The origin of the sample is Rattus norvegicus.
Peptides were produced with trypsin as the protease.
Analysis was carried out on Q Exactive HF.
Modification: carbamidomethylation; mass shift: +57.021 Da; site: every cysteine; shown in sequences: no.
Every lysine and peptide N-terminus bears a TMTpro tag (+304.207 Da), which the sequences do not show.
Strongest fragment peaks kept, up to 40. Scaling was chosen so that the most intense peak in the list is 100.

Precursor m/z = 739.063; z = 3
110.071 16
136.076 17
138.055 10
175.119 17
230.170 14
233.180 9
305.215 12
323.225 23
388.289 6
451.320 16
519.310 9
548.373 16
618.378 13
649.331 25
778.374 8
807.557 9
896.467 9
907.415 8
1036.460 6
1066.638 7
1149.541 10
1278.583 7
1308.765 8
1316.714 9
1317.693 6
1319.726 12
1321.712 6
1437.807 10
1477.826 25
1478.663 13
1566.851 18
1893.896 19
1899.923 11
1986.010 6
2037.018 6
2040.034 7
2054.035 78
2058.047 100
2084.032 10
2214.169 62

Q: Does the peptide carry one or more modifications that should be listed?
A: No, there is none to report.

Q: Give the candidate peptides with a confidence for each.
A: KAEELEEEPFTER
Estimated probability: 99%

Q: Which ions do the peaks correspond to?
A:
* 175.12 = y1
* 305.22 = tag ion
* 649.33 = y5
* 778.37 = y6
* 907.42 = y7
* 1036.46 = y8
* 1066.64 = b4
* 1149.54 = y9
* 1278.58 = y10
* 1308.77 = b6
* 1437.81 = b7
* 1478.66 = y12
* 1566.85 = b8

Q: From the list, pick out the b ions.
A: b4, b6, b7 and b8.

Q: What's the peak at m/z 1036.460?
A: Peak at m/z 1036.460, assigned y8: the last 8 residues (EEEPFTER), charge 1+.

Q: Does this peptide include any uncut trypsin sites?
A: 1; cleavage was missed after K1.